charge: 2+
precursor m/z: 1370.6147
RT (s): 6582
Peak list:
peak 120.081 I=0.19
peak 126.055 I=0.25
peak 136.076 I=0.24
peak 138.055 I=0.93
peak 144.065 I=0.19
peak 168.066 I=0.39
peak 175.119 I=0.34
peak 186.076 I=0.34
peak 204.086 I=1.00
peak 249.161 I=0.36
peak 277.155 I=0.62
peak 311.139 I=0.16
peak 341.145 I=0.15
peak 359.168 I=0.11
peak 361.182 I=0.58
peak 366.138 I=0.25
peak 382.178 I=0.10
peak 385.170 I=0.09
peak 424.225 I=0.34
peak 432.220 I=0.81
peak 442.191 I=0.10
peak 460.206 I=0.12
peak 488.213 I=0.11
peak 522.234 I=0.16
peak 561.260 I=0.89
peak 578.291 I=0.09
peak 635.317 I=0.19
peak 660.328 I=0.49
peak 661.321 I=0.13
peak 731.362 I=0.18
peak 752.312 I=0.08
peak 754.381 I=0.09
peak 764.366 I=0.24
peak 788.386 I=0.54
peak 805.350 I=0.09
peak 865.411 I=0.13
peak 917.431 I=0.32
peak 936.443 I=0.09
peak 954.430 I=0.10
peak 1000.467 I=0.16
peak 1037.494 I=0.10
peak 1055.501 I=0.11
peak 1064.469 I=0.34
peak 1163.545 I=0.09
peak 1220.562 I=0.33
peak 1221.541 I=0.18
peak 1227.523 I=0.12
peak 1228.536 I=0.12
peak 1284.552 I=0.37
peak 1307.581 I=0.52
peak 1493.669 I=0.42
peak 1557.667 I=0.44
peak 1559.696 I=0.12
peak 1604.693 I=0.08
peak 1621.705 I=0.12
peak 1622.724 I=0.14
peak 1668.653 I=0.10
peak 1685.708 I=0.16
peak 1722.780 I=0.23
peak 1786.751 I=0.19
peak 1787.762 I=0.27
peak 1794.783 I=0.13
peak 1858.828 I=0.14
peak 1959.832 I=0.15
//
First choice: IYFAGTETATQWSGYM(+15.99)EGAVEAGER
Reliability: 99%
Modifications: oxidation on M16 | Elemental formula: C120H174N30O42S | Precursor error: +0.9 ppm | Backbone bonds with an ion: 16 of 24 | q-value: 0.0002 | From protein: Amine oxidase [flavin-containing] A (Maoa, Q64133) | Taxon: Mus musculus | Neutral mass: 2739.215 Da | Stretches of unproven order: I1-Y2, A4-A9, W12-S13, G23-E24
Peak identities: y1+ at 175.12 | y3+ at 361.18 | y4+ at 432.22 | y5+ at 561.26 | y6+ at 660.33 | y7+ at 731.36 | y8+ at 788.39 | y9+ at 917.43 | y10+ at 1064.47 | y11+ at 1227.52 | y12+ at 1284.55 | y14+ at 1557.67 | y15+ at 1685.71 | y16+ at 1786.75 | b2+ at 277.16 | b3+ at 424.23 | b10+ at 1055.50 | y10-CH4SO+ at 1000.47 | y13-CH4SO+ at 1307.58 | y14-CH4SO+ at 1493.67 | b6-H2O+ at 635.32 | b7-H2O+ at 764.37 | b8-H2O+ at 865.41 | b9-H2O+ at 936.44 | b10-H2O+ at 1037.49 | a2+ at 249.16 | int YF at 311.14 | int YFA at 382.18 | F immonium at 120.08 | Y immonium at 136.08 | y11+ iso1 at 1228.54 | y16+ iso1 at 1787.76

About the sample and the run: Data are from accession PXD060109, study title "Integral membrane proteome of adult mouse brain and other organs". The biological source of the sample is Mus musculus. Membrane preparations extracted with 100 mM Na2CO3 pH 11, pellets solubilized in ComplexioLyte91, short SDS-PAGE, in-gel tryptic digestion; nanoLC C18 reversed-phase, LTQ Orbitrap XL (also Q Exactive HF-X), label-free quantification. Sample details: genotype: wild type; material: intestine; extract: integral membrane fraction (carbonate-extracted); time: adult. Protein cleavage by trypsin.